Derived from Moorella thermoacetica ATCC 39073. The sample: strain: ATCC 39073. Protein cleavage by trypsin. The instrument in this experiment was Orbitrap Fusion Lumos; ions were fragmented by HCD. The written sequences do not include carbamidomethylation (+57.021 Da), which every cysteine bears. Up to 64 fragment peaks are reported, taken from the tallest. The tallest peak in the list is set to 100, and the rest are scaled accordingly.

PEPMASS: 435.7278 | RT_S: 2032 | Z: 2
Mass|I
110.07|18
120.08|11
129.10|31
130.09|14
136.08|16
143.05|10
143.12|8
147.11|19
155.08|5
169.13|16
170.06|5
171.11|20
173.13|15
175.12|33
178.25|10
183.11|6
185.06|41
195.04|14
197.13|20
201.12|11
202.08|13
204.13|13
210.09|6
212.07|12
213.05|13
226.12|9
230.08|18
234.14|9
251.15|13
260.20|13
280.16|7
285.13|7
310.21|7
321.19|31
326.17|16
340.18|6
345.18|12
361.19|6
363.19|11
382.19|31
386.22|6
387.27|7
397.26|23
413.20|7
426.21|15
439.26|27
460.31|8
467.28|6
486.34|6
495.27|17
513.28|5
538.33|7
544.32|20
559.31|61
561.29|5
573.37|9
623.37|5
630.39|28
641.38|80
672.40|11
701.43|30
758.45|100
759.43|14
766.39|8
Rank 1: DNPFHLK
Match confidence: very strong
Mods: none
Chemical formula: C40H59N11O11
Monoisotopic mass: 869.4396 Da
Precursor mass error: +1.7 ppm
Bond coverage: 5 of 6
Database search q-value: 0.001
Observed mass: 869.441 Da
Annotation: {"y5": 641.38, "int PFH": 382.19, "y5^2": 321.19, "y1-H2O": 129.10, "y3": 397.26, "y4": 544.32, "y1": 147.11, "Imm-H": 110.07, "b2": 230.08, "int PFHL": 495.27, "y1-NH3": 130.09, "a2": 202.08, "y2": 260.20, "b2-NH3": 213.05, "b2-H2O": 212.07, "Imm-F": 120.08}
Likely also present: IGAGSVVLR (2+), giving b2 171.11, y1 175.12, y3 387.27, y4 486.34, y5 573.37, y6 630.39, y7 701.43, y8 758.45